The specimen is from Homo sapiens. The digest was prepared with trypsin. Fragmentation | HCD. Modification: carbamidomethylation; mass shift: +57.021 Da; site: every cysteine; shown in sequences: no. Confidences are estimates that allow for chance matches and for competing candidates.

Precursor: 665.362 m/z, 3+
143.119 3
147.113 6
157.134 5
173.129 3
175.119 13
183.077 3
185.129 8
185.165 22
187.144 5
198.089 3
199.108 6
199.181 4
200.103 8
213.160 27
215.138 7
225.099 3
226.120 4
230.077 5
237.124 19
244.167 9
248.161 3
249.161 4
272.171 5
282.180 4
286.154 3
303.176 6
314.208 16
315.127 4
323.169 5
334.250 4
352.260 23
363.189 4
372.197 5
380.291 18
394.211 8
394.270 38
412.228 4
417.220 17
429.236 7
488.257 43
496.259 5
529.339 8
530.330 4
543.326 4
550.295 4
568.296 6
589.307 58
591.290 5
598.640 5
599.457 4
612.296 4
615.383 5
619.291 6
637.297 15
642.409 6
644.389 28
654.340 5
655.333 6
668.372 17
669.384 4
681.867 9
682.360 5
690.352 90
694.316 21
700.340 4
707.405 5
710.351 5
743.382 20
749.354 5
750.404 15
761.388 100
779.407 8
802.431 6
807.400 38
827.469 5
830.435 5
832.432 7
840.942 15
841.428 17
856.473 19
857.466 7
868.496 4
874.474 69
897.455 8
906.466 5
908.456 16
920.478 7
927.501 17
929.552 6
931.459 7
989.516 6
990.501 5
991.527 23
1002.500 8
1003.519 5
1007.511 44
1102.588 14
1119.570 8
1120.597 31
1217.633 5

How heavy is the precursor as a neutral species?
1993.064 Da; that is (m/z − 1.00728) times 3.

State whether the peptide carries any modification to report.
None to report.

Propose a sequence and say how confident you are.
VLTPPQAAGDGILATTANQR, probability 0.99

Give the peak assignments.
175.119 is y1+, 303.176 is y2+, 417.220 is y3+, 488.257 is y4+, 589.307 is y5+, 690.352 is y6+, 761.388 is y7+, 874.474 is y8+, 840.942 is y17++, 213.160 is b2+, 314.208 is b3+, 707.405 is b7+, 1007.511 is b11+, 1120.597 is b12+, 286.154 is y2-NH3+, 743.382 is y7-H2O+, 372.197 is y7-H2O++, 1102.588 is b12-H2O+, 185.165 is a2+, 157.134 is internal-LA-CO, 185.129 is internal-LA, 187.144 is internal-LT-CO, 199.108 is internal-TP, 200.103 is internal-QA, 215.138 is internal-LT, 226.120 is internal-PQ, 230.077 is internal-GDG, 315.127 is internal-AAGD, 323.169 is internal-PPQ, 394.211 is internal-PPQA

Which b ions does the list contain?
b2, b3, b7, b11 and b12.

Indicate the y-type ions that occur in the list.
y1, y2, y3, y4, y5, y6, y7, y8 and y17.

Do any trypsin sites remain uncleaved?
No, none.